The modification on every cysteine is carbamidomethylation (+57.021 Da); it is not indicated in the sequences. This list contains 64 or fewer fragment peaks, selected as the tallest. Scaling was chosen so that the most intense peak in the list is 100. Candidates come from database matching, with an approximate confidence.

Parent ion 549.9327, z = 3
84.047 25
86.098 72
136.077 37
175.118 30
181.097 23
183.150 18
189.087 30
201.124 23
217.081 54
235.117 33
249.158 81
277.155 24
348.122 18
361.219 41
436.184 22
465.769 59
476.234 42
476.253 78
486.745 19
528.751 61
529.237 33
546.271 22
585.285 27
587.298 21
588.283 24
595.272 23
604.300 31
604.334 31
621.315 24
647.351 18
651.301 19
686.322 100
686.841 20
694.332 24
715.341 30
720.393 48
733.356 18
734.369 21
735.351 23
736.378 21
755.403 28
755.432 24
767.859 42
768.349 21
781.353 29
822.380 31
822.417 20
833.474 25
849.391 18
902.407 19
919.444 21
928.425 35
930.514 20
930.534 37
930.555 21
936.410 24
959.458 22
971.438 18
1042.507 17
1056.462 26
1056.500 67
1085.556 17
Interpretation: LYSDIPHSWICEK [99%]
Formula: C75H110N18O22S
Error: -0.0 ppm
Cleavages seen: 8 of 12
Protein: Probable JmjC domain-containing histone demethylation protein 2C (JMJD1C, Q15652)
Residues: 2153-2165
Protein's organism: Homo sapiens
Order taken from the database: S3-D4, W9-I10, C11-K13
Assignments:
m/z 86.098: Imm-L/I
m/z 136.077: Imm-Y
m/z 249.158: a2
m/z 277.155: b2
m/z 436.184: y3
m/z 528.751: y8++
m/z 585.285: y9++
m/z 621.315: internal PHSWI
m/z 686.322: y11++
m/z 735.351: y5
m/z 767.859: y12++
m/z 822.380: y6
m/z 959.458: y7
m/z 1056.500: y8

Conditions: Species: Homo sapiens. The sample: material: induced pluripotent stem cells; strain: 32R1-P32. enzyme=trypsin. Source instrument: TripleTOF 5600.